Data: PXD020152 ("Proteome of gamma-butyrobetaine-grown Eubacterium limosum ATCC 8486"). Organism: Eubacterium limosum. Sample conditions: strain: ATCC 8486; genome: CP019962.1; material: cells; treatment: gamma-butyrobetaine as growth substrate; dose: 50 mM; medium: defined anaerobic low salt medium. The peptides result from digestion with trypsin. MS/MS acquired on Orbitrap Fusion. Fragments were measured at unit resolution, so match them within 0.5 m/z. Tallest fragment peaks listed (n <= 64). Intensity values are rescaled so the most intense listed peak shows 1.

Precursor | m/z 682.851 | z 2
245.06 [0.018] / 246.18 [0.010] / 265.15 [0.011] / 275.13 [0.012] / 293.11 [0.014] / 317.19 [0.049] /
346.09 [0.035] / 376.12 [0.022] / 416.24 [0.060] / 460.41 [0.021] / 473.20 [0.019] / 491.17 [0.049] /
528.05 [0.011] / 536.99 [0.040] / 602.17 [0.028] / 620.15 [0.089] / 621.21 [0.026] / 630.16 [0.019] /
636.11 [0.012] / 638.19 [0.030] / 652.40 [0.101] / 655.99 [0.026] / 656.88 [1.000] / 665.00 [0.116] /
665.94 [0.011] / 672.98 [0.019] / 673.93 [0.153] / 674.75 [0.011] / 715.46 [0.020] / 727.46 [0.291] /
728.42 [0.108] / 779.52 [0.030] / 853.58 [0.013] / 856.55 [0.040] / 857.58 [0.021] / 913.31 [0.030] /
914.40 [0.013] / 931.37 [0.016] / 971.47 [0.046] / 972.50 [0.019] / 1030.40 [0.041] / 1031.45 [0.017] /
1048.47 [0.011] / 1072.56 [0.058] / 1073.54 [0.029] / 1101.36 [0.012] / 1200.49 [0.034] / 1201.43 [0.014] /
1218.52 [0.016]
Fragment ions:
ion	m/z
y3	317.19
y4	416.24
y7	727.46
y8	856.55
y9	971.47
y10	1072.56
y10++	536.99
b2	293.11
b5	638.19
b9	1048.47
b3-H2O	376.12
b4-H2O	491.17
b5-H2O	620.15
b8-H2O	931.37
b9-H2O	1030.40
b11-H2O	1200.49
precursor-H2O++	673.93
y7 isotope	728.42
y8 isotope	857.58
y9 isotope	972.50
b9-H2O isotope	1031.45
y10 isotope	1073.54
b11-H2O isotope	1201.43
Call: EYTDEPTIVAVK
Confidence in the match: 99%
Chemical formula: C61H97N13O22
Calculated mass: 1363.6871 Da